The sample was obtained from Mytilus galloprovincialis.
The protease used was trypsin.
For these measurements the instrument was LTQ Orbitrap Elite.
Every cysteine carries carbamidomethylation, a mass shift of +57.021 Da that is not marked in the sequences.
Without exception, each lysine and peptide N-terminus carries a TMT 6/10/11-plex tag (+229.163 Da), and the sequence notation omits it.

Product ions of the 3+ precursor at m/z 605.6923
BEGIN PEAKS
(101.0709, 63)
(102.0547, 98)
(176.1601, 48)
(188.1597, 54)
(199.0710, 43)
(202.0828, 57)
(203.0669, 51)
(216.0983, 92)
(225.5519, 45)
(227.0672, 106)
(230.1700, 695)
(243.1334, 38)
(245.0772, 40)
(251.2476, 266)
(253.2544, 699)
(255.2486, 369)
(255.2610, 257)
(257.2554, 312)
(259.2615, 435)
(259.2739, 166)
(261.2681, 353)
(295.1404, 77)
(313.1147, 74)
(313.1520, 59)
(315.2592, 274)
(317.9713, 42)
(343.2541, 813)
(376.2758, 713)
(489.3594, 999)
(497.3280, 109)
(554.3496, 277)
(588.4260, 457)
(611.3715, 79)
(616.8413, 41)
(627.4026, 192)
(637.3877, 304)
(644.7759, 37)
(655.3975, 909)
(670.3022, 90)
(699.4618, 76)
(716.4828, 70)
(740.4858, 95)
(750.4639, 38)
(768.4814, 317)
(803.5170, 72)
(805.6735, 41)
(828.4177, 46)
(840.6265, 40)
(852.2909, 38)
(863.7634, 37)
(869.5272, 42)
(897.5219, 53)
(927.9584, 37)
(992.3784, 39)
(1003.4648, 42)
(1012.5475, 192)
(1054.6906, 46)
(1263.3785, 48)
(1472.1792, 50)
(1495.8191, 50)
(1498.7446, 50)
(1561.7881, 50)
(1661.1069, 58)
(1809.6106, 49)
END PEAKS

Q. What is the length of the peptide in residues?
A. 13 residues.

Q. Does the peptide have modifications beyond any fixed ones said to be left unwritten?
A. No, there is none to report.

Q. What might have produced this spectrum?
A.
1) IPGGTIEDSQVLK (confident, 99%)

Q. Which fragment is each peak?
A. 376.2758 y1 +K, 489.3594 y2 +L, 588.4260 y3 +V, 716.4828 y4 +Q, 803.5170 y5 +S, 343.2541 b1 +I, 497.3280 b3 +PG, 554.3496 b4 +G, 655.3975 b5 +T, 768.4814 b6 +I, 897.5219 b7 +E, 1012.5475 b8 +D, 699.4618 y4-NH3, 637.3877 b5-H2O, 750.4639 b6-H2O, 315.2592 a1, 627.4026 a5, 740.4858 a6, 869.5272 a7, 203.0669 internal DS, 216.0983 internal SQ, 227.0672 internal ED-H2O, 243.1334 internal IE, 245.0772 internal ED, 313.1520 internal PGGT, 101.0709 Imm-Q, 102.0547 Imm-E, 230.1700 tag ion

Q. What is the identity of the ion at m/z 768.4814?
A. mz=768.4814; ion=b6; description=the first 6 residues (IPGGTI), charge 1+

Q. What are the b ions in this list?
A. b1, b3, b4, b5, b6, b7 and b8.